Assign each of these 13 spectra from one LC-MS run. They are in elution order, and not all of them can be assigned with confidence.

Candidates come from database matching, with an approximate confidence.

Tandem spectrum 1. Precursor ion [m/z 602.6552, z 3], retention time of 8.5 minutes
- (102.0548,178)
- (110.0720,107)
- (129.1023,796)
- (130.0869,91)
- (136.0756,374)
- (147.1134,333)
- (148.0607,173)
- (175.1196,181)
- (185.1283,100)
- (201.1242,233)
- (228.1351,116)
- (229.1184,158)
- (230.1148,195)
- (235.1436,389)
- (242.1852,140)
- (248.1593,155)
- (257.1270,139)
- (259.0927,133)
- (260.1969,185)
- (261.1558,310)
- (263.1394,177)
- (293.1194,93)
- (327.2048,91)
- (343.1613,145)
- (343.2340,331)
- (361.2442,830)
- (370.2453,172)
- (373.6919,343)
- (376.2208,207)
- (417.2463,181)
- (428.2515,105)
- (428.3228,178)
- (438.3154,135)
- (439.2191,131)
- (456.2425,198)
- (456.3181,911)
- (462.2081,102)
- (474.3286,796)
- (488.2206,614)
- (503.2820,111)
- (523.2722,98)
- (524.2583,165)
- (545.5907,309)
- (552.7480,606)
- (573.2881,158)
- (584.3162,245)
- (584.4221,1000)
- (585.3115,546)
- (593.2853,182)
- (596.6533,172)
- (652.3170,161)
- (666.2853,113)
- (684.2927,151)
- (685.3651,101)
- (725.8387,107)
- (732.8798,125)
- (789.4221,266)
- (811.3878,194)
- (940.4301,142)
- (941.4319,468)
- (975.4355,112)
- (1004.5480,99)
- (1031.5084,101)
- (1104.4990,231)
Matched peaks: no ion series assigned
Top candidate: unidentified
Observed mass: 1804.944 Da

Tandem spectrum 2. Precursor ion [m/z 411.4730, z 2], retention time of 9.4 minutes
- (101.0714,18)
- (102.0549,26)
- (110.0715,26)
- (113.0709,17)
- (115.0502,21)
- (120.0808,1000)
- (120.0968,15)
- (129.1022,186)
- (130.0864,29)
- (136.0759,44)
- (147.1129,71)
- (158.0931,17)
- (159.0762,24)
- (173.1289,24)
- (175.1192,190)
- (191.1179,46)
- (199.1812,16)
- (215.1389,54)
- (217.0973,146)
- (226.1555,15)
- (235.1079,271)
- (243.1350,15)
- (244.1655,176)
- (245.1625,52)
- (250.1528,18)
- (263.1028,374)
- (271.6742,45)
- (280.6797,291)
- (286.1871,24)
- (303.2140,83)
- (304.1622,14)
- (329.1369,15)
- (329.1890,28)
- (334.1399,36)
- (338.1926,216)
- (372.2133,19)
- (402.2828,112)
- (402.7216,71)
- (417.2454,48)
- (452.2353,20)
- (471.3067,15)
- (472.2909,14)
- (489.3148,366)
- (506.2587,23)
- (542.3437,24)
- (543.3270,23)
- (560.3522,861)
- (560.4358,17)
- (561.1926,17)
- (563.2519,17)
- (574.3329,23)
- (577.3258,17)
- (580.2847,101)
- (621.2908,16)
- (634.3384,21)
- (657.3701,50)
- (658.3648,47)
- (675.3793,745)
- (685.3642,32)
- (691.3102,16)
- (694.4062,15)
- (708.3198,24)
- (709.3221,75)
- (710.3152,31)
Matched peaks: no ion series assigned
Top candidate: unknown
Observed mass: 820.931 Da
Part of the spectrum fits: FDASVKR, 2+, precursor 411.73. Ions: 175.1192 is y1, 263.1028 is b2, 303.2140 is y2, 334.1399 is b3, 402.2828 is y3, 489.3148 is y4, 560.3522 is y5, 675.3793 is y6

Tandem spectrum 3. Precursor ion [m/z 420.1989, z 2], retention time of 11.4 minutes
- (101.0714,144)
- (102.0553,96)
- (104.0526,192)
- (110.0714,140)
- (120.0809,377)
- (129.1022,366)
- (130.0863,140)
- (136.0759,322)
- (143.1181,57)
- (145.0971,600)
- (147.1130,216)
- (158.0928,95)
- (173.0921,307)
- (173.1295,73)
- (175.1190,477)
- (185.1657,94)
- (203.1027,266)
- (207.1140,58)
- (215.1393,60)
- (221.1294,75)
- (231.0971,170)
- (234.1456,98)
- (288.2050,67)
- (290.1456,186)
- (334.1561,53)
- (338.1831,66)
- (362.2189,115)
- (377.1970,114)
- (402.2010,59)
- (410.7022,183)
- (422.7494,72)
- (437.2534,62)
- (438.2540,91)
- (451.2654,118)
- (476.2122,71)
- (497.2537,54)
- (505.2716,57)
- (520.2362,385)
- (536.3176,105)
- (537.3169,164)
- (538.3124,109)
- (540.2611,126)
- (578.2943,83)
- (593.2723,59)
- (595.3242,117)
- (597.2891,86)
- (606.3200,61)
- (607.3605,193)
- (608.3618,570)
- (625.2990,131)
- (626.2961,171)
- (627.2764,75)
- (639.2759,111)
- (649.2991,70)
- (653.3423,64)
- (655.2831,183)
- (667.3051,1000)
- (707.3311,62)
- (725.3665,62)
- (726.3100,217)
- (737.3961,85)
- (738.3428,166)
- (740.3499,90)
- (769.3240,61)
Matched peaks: 175.1190 is y1 +R, 290.1456 is y2 +D, 520.2362 is y4 +TE, 667.3051 is y5 +F, 334.1561 is y5++, 738.3428 is y6 +A, 173.0921 is b2 +TA, 158.0928 is y1-NH3, 649.2991 is y5-H2O, 145.0971 is a2, 102.0553 is imm. E, 120.0809 is imm. F
Top candidate: TAFTEDR
How sure: 85%
Alternatives: anything else - 15%
Modified residues: none; Elemental formula: C35H54N10O14; Organism: Cellulophaga lytica; Observed mass: 838.383 Da; Stretches of unproven order: T4-E5

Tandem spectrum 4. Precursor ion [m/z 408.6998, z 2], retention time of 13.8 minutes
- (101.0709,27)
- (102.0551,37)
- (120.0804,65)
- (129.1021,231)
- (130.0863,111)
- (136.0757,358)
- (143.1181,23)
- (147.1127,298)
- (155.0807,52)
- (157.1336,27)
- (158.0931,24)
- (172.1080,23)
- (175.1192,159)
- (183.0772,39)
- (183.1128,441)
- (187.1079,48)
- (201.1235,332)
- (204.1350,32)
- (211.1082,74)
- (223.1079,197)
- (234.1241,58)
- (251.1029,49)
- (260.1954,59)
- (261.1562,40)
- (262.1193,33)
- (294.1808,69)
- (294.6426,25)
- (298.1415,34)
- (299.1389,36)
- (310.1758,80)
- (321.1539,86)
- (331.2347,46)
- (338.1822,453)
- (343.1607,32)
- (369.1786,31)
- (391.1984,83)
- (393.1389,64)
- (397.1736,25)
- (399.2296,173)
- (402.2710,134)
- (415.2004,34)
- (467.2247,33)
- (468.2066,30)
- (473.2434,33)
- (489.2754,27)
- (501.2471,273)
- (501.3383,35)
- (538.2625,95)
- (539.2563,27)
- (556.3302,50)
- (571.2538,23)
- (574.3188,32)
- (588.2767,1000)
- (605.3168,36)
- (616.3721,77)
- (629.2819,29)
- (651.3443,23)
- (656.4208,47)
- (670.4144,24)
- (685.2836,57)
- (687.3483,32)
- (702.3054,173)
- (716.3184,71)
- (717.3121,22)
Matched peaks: no ion series assigned
Top candidate: no peptide assigned
Observed mass: 815.385 Da

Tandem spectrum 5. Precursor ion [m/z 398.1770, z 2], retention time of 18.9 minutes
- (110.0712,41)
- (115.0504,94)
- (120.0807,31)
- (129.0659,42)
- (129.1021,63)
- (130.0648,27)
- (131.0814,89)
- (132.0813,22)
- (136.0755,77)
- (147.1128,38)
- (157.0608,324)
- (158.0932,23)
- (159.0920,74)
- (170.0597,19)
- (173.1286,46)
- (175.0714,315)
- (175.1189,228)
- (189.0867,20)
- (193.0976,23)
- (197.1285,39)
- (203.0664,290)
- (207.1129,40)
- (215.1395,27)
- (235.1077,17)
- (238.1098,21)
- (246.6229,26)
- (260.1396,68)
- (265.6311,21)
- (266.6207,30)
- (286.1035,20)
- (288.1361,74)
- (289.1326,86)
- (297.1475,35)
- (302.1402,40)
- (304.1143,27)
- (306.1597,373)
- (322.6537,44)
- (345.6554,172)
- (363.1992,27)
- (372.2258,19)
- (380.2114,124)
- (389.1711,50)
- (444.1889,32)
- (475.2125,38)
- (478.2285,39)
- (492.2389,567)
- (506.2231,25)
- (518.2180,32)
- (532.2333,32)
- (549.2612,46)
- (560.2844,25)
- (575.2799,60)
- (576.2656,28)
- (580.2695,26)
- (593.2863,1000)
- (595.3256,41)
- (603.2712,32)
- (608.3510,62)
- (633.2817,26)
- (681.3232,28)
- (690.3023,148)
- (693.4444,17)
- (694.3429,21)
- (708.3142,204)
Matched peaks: no ion series assigned
Top candidate: no reliable match
Observed mass: 794.339 Da

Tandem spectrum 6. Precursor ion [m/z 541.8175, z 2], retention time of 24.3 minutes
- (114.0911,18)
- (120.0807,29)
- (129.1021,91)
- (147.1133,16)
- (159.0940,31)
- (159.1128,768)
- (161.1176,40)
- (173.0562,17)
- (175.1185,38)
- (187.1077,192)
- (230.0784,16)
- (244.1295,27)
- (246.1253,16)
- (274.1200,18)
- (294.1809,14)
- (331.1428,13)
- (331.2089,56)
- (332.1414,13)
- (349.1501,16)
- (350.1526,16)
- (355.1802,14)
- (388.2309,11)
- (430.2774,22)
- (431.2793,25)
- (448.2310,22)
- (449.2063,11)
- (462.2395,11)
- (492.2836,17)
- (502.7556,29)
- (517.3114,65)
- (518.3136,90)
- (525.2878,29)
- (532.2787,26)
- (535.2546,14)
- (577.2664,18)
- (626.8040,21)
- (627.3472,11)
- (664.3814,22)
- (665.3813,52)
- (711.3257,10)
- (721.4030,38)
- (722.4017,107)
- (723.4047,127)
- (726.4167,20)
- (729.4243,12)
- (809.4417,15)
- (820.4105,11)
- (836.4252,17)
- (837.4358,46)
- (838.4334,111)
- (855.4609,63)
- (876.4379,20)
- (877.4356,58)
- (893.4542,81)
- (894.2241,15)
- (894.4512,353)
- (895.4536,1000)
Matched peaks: 147.1133 is y1 +K, 294.1809 is y2 +F, 627.3472 is y5 +YGI, 726.4167 is y6 +V, 855.4609 is y7 +E, 492.2836 is y8++ +K, 129.1021 is y1-H2O, 837.4358 is y7-H2O, 838.4334 is y7-NH3, 120.0807 is imm. F
Top candidate: VKEVYGIFK
How sure: 90%
Modified residues: none; Elemental formula: C53H83N11O13; Organism: Cellulophaga lytica; Observed mass: 1081.620 Da; Stretches of unproven order: Y5-I7

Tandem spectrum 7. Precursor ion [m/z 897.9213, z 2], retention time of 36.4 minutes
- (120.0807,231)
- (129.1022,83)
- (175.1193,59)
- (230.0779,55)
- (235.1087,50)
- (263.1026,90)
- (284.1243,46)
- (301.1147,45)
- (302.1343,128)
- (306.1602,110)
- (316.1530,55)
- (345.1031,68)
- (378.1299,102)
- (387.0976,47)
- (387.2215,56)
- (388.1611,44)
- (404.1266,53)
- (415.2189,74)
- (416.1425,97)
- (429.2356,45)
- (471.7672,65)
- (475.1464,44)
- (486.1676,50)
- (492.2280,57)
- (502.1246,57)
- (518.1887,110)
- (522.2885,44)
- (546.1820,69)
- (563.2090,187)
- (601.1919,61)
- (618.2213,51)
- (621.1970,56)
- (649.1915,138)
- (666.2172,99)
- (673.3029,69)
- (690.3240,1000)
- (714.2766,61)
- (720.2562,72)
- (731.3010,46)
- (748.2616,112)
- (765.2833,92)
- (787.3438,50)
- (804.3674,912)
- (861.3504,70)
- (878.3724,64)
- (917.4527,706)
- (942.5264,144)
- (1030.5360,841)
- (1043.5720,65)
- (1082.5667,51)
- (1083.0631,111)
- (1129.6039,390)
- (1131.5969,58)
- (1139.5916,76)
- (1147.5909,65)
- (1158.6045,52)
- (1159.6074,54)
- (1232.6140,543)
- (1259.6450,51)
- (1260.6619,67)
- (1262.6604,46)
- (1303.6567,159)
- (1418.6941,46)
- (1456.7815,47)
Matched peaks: no ion series assigned
Top candidate: unidentified
Observed mass: 1793.828 Da

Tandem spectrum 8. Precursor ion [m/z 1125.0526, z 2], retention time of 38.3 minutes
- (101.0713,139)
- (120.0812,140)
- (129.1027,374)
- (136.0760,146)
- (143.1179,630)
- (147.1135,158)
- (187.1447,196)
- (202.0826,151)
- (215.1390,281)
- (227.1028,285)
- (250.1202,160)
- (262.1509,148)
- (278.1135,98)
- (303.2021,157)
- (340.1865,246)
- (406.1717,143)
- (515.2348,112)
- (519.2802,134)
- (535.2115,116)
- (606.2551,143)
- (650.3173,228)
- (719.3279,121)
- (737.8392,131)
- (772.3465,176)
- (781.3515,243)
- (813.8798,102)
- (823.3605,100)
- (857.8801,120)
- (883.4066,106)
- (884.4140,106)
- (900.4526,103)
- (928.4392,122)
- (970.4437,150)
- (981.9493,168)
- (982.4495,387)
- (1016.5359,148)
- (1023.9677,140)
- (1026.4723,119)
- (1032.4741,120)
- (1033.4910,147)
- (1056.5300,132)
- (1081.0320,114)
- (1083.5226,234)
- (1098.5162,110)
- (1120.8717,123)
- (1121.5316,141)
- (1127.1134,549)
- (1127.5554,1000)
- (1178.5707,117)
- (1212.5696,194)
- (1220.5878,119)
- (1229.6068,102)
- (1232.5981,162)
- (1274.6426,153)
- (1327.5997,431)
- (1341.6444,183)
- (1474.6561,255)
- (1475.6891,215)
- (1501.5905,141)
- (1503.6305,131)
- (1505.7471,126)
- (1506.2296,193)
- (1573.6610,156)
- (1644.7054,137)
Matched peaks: no ion series assigned
Top candidate: unassigned
Observed mass: 2248.091 Da

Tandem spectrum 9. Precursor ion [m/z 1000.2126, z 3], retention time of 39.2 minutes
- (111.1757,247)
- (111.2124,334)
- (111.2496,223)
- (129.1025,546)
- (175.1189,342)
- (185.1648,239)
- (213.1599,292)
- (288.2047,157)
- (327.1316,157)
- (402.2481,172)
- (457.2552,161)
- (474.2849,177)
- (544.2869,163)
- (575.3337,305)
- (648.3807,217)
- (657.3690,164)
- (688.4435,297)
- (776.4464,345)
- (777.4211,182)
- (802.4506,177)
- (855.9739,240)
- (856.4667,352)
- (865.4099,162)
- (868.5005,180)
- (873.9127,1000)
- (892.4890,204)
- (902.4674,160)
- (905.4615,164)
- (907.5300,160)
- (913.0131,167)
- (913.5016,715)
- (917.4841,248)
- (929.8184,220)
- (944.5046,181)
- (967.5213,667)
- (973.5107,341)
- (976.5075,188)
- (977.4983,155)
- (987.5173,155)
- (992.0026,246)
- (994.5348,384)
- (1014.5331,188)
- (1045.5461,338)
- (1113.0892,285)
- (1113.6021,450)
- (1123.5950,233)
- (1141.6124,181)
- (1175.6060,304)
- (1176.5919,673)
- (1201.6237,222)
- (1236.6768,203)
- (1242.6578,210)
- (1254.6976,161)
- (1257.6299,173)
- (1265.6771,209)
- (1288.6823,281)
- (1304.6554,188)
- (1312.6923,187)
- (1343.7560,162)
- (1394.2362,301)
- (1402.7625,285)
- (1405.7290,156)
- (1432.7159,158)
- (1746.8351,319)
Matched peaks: 905.4615 is y8, 976.5075 is y9 +A, 1175.6060 is y11 +AQ, 1288.6823 is y12 +I, 213.1599 is b2 +IV, 855.9739 is b16++, 129.1025 is y1-H2O, 185.1648 is a2, 994.5348 is parent-NH3+++
Top candidate: IVADAKEQSIIEGDKIIAQAQATIESEK
How sure: 60%
Alternatives: anything else - 40%
Observed mass: 2997.616 Da
Probably co-isolated: VMEEIKATAPEEIQQQMQDNITWIR, 3+, precursor 1001.16. Ions: 175.1189 is y1, 288.2047 is y2, 474.2849 is y3, 575.3337 is y4, 902.4674 is b8, 917.4841 is y7, 973.5107 is b9, 1045.5461 is y8, 1176.5919 is y9, 1304.6554 is y10, 1432.7159 is y11

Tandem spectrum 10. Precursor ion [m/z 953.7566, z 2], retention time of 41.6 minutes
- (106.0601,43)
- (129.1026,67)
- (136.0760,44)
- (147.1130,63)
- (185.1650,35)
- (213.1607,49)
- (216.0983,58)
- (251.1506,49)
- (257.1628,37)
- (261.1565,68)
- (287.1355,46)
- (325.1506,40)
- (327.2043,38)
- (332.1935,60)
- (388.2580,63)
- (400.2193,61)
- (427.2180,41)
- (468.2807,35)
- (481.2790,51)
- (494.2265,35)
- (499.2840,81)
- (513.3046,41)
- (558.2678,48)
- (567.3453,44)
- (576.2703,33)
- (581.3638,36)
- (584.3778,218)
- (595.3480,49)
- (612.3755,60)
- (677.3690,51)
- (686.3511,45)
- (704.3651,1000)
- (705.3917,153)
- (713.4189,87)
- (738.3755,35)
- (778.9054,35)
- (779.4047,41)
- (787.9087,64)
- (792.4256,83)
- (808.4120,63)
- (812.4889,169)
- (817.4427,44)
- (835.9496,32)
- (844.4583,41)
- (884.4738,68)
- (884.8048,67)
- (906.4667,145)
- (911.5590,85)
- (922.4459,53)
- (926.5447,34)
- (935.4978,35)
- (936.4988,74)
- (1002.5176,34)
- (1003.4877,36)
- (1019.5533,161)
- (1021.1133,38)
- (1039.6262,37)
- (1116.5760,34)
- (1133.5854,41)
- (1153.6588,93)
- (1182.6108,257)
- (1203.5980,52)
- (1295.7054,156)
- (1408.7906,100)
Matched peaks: no ion series assigned
Top candidate: unassigned
Observed mass: 1905.499 Da
Part of the spectrum fits: LVNTALLYLNSPYLAGGK, 2+, precursor 954.04. Ions: 147.1130 is y1, 213.1607 is b2, 261.1565 is y3, 327.2043 is b3, 332.1935 is y4, 499.2840 is b5, 612.3755 is b6, 705.3917 is y7, 792.4256 is y8, 906.4667 is y9, 1019.5533 is y10, 1182.6108 is y11, 1295.7054 is y12, 1408.7906 is y13

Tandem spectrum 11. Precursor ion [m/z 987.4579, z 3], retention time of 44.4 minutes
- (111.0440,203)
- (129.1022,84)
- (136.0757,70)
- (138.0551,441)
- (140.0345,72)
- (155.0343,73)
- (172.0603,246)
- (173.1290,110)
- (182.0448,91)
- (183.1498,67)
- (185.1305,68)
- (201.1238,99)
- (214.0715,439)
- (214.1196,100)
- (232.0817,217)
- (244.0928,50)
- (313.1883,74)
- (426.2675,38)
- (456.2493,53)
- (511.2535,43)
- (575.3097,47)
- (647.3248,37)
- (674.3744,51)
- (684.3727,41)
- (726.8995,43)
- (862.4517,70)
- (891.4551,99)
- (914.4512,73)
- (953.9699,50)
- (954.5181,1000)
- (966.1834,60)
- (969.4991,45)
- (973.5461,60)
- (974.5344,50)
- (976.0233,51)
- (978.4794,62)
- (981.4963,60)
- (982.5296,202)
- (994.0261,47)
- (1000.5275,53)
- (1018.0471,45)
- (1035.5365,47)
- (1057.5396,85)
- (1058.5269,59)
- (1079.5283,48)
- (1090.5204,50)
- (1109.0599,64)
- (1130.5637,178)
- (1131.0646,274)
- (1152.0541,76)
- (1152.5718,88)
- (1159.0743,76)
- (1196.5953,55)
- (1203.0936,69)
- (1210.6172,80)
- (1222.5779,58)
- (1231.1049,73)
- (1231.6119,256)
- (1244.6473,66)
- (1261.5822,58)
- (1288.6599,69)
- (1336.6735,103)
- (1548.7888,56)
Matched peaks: no ion series assigned
Top candidate: no reliable match
Observed mass: 2959.352 Da

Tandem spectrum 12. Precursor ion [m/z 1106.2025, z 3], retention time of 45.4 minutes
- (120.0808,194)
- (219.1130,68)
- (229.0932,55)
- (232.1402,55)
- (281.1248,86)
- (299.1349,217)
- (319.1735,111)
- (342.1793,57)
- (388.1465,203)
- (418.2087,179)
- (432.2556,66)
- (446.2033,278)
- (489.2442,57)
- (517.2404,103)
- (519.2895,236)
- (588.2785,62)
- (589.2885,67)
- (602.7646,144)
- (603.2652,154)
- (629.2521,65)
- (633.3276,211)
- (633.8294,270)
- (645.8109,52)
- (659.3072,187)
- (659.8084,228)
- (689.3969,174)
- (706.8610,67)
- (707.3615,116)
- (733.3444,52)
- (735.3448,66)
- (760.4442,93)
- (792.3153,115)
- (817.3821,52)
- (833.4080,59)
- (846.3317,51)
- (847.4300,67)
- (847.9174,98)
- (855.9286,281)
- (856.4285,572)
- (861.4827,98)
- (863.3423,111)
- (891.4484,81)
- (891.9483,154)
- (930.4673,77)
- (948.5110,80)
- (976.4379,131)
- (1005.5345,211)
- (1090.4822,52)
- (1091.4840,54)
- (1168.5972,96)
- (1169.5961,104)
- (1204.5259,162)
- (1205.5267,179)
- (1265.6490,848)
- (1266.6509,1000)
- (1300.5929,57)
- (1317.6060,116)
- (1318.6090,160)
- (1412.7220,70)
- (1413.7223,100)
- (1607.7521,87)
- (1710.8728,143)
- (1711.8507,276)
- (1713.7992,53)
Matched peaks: no ion series assigned
Top candidate: unknown
Observed mass: 3315.586 Da

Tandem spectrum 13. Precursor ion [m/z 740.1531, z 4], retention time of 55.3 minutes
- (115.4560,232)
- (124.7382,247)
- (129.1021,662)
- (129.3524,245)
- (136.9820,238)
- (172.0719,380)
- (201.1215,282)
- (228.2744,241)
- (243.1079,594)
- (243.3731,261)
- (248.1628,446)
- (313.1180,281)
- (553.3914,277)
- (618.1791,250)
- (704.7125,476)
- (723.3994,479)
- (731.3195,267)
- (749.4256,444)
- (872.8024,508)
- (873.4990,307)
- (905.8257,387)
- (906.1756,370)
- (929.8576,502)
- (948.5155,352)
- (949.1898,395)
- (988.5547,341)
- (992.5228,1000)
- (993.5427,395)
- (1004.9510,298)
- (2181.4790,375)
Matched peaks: 248.1628 is y2 +TK, 988.5547 is y9, 992.5228 is y18++, 704.7125 is y19+++ +K, 872.8024 is y23+++, 905.8257 is y24+++ +V, 948.5155 is y26+++ +GA, 172.0719 is b2 +NG, 243.1079 is b3 +A, 129.1021 is y1-H2O
Top candidate: NGAVDYILKPVDIEELEAAIDKAIETK
How sure: 90%
Modified residues: none; Elemental formula: C132H217N31O45; Organism: Cellulophaga lytica; Observed mass: 2956.583 Da; Stretches of unproven order: D5-L8, P10-A18, A19-E25, T26-K27

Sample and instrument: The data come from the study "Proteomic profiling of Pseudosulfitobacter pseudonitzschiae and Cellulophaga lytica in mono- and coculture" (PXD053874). The study's record names Cellulophaga lytica and Pseudosulfitobacter pseudonitzschiae. Digest: trypsin. MS2 spectra: HCD, acquired on Orbitrap Exploris 480.